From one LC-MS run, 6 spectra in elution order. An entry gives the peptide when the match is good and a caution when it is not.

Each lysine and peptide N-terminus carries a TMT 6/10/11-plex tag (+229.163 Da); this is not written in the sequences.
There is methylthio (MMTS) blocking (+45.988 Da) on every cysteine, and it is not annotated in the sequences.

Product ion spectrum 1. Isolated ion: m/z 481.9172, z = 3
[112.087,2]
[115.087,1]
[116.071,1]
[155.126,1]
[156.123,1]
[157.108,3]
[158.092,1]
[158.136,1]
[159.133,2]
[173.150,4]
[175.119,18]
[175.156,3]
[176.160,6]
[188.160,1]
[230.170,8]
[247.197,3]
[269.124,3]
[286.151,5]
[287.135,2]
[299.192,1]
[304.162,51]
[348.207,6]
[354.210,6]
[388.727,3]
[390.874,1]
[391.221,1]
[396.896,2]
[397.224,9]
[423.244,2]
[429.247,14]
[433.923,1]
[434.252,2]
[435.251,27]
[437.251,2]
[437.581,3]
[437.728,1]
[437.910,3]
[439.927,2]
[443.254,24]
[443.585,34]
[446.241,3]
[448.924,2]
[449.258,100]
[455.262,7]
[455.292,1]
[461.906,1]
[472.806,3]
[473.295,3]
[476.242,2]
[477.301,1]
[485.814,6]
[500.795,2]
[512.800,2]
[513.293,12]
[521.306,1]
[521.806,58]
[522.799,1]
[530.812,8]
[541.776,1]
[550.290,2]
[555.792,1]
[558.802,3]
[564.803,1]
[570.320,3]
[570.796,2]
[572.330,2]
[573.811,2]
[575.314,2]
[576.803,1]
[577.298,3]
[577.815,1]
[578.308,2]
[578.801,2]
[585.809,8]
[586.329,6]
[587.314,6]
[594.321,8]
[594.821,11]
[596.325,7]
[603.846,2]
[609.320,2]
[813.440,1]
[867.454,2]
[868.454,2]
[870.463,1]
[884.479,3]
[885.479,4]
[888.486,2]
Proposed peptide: S(ph)RDKDER
Match probability: 0.95
Monoisotopic mass: 1442.7285 Da | Intensity explained: 48% | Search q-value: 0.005 | Protein's organism: Mus musculus
Labelled peaks: 449.258 (p-H3PO4^3) | 521.806 (b5-H3PO4^2) | 304.162 (y2) | 175.119 (y1) | 230.170 (whole tag) | 586.329 (b6-H3PO4^2) | 286.151 (y2-H2O) | 473.295 (internal DK) | 570.320 (b3-H3PO4) | 388.727 (y4^2) | 446.241 (y5^2) | 157.108 (y1-H2O) | 287.135 (y2-NH3) | 570.796 (b5^2) | 112.087 (Imm-R-NH3) | 476.242 (p-NH3^3) | 158.092 (y1-NH3) | 455.292 (b2-H3PO4) | 437.728 (y5-NH3^2)

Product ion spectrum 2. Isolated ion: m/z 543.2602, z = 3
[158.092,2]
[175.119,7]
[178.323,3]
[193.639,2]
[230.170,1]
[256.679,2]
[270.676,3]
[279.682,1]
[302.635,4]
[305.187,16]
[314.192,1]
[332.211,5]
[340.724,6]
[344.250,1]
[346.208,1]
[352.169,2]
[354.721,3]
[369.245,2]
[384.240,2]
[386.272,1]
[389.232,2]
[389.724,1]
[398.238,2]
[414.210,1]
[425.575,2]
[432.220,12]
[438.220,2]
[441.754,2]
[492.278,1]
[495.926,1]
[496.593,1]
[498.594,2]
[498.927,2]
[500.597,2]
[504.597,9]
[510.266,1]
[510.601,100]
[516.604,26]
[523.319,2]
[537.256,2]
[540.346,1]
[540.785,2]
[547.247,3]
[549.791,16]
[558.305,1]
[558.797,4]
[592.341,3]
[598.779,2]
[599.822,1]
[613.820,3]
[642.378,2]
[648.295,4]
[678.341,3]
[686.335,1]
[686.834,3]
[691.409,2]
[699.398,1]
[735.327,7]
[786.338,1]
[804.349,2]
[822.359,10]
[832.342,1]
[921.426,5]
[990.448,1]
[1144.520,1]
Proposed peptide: RPGS(ph)VSSTDQER
Match probability: 0.99
Monoisotopic mass: 1626.7566 Da | Intensity explained: 68% | Protein's organism: Mus musculus
Labelled peaks: 510.601 (p-H3PO4^3) | 305.187 (b4-H3PO4^2) | 549.791 (b9-H3PO4^2) | 432.220 (y3) | 822.359 (y7) | 175.119 (y1) | 735.327 (y6) | 921.426 (y8) | 648.295 (y5) | 354.721 (b5-H3PO4^2) | 270.676 (b3^2) | 547.247 (y4) | 613.820 (b10-H3PO4^2) | 678.341 (b11-H3PO4^2) | 598.779 (b9^2) | 537.256 (p-H2O^3) | 523.319 (b3-NH3) | 438.220 (b6-H2O^2) | 398.238 (b6-H3PO4^2) | 158.092 (y1-NH3) | 193.639 (b1^2) | 441.754 (b7-H3PO4^2) | 804.349 (y7-H2O) | 990.448 (y9-H3PO4) | 540.346 (b3) | 414.210 (y3-H2O) | 492.278 (b8-H3PO4^2) | 230.170 (whole tag) | 1144.520 (y11-H3PO4) | 386.272 (b1)

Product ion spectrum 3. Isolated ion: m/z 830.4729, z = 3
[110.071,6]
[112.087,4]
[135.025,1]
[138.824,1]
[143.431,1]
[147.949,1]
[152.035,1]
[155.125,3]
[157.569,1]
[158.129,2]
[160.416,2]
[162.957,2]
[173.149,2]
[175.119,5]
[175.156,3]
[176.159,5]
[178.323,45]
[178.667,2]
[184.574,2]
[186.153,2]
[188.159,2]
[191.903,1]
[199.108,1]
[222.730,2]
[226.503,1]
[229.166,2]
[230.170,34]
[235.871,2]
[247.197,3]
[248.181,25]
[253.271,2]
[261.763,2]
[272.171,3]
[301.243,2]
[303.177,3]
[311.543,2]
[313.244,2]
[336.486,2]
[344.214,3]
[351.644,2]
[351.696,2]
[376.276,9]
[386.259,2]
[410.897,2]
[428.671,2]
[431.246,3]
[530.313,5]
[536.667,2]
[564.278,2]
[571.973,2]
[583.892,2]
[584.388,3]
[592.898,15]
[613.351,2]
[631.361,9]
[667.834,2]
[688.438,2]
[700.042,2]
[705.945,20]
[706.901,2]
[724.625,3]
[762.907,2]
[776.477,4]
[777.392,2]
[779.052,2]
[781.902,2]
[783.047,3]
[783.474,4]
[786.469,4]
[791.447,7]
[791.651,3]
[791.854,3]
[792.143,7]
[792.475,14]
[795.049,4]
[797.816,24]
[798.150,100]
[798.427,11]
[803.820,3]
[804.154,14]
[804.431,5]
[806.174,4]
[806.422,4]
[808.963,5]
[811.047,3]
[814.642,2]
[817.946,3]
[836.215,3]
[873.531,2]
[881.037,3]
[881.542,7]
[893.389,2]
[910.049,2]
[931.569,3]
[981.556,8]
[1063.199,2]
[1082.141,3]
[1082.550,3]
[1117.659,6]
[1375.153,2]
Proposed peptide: NSVTPLAS(ph)PEPTKKPR
Match probability: 0.99
Monoisotopic mass: 2488.4023 Da | Intensity explained: 27% | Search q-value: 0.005 | Protein's organism: Mus musculus
Labelled peaks: 230.170 (whole tag) | 797.816 (p-H3PO4^3) | 705.945 (y8^2) | 592.898 (y6^2) | 631.361 (b4) | 981.556 (b8-H3PO4) | 881.542 (y12-H3PO4^2+i) | 175.119 (y1) | 530.313 (b3) | 112.087 (Imm-R-NH3) | 881.037 (y12-H3PO4^2) | 931.569 (y13-H3PO4^2) | 431.246 (b2) | 272.171 (y2) | 584.388 (y6-NH3^2) | 344.214 (b1) | 613.351 (b4-H2O) | 583.892 (y6-H2O^2)

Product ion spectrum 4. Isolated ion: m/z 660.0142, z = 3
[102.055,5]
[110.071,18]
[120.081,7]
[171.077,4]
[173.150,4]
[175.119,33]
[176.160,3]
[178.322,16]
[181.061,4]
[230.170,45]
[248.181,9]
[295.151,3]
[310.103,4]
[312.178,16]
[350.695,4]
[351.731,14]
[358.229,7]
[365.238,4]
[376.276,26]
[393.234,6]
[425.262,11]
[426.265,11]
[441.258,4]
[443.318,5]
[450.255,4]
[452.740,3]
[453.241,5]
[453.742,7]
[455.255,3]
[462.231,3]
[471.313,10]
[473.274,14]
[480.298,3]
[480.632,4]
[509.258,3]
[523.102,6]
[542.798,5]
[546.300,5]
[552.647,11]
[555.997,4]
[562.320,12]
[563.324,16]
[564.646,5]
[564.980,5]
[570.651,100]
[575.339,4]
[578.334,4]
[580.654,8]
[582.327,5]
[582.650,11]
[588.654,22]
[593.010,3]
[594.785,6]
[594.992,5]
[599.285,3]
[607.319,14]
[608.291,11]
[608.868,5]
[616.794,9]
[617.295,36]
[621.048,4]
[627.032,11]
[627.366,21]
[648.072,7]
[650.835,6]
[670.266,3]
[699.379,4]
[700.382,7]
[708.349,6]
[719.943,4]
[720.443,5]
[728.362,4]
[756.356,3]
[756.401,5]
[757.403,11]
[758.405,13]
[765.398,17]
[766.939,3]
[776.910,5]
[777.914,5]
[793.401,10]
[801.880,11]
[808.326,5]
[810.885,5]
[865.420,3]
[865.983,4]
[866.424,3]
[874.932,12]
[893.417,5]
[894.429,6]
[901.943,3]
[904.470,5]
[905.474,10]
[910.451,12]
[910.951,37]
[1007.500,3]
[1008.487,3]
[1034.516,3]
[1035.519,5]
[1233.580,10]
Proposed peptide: YGISDECKSDK
Match probability: 0.90
Monoisotopic mass: 1977.0156 Da | Intensity explained: 17% | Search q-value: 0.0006 | Protein's organism: Mus musculus
Labelled peaks: 230.170 (whole tag) | 376.276 (y1) | 765.398 (b5) | 607.319 (y6^2) | 801.880 (b10^2) | 793.401 (y10^2) | 393.234 (b1) | 708.349 (y8^2) | 542.798 (y5^2) | 102.055 (Imm-E) | 450.255 (b2) | 365.238 (a1) | 578.334 (y3)

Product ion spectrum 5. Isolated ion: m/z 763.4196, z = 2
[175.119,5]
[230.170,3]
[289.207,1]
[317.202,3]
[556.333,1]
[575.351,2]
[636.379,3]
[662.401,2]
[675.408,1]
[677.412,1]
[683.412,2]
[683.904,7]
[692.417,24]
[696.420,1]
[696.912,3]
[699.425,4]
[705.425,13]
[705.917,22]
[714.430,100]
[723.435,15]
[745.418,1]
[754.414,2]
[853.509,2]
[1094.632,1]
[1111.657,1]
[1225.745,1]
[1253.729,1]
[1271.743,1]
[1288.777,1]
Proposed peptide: SPLRTS(ph)LSSLR
Match probability: 0.60
Other candidates: SPLRT(ph)SLSSLR (0.25)
Protein's organism: Mus musculus
Labelled peaks, taking the likeliest candidate: 714.430 (p-H3PO4^2) | 175.119 (y1) | 317.202 (b1) | 230.170 (whole tag) | 575.351 (y5) | 853.509 (b6-H3PO4) | 754.414 (p-H2O^2) | 289.207 (a1) | 556.333 (y10-H3PO4^2) | 1111.657 (y10-H3PO4) | 1253.729 (b10-H3PO4) | 745.418 (y7-H3PO4)

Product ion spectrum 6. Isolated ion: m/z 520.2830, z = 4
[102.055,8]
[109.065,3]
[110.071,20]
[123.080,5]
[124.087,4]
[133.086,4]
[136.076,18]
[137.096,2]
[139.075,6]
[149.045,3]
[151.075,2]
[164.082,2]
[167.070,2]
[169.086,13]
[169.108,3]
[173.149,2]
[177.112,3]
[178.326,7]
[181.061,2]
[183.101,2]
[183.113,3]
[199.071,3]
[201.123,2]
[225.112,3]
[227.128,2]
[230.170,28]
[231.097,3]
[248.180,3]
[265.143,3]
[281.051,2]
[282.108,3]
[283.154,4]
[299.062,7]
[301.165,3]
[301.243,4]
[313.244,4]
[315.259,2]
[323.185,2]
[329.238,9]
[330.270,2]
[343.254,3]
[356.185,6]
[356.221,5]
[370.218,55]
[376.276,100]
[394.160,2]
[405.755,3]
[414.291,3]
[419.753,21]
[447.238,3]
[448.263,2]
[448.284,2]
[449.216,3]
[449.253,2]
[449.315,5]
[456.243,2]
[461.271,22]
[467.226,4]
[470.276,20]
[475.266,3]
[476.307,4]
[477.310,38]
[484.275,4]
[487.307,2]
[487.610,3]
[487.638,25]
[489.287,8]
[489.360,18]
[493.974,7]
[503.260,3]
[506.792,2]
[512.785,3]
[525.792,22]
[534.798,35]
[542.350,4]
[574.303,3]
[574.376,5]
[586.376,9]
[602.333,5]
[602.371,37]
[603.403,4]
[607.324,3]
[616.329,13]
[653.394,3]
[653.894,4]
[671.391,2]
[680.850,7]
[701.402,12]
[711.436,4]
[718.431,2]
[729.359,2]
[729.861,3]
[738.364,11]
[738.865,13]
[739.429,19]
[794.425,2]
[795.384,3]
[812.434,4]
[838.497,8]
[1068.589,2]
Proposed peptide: TTGLHVTEYEDNLK
Match probability: 0.99
Monoisotopic mass: 2077.1097 Da | Intensity explained: 66% | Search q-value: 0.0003 | Protein's organism: Mus musculus
Labelled peaks: 376.276 (y1) | 370.218 (b5^2) | 602.371 (b4) | 534.798 (b8^2) | 230.170 (whole tag) | 525.792 (b8-H2O^2) | 461.271 (b7-H2O^2) | 419.753 (b6^2) | 470.276 (b7^2) | 110.071 (Imm-H) | 739.429 (b5) | 136.076 (Imm-Y) | 489.360 (y2) | 616.329 (b9^2) | 738.865 (b11^2+i) | 701.402 (y4-NH3) | 738.364 (b11^2) | 586.376 (y3-NH3) | 102.055 (Imm-E) | 838.497 (b6) | 489.287 (b3) | 680.850 (b10^2) | 574.376 (a4) | 603.403 (y3) | 711.436 (a5) | 467.226 (internal HVTE) | 729.861 (b11-H2O^2+i) | 607.324 (b9-H2O^2) | 183.113 (internal VT-H2O) | 231.097 (internal TE) | 795.384 (b12^2) | 729.359 (b11-H2O^2) | 718.431 (y4) | 1068.589 (b8) | 394.160 (internal TEY) | 201.123 (internal VT)

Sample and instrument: The analysed material came from Mus musculus. Sample conditions: strain: C57BL/6J; material: quadriceps muscle; extract: TiO2 phosphopeptide enrichment (acetyl-lysine flow-through); sex: male; mixed groups: young, aged, aged + Corylin, pooled reference. Proteins were subjected to digestion with trypsin. For these measurements the instrument was Orbitrap Fusion Lumos.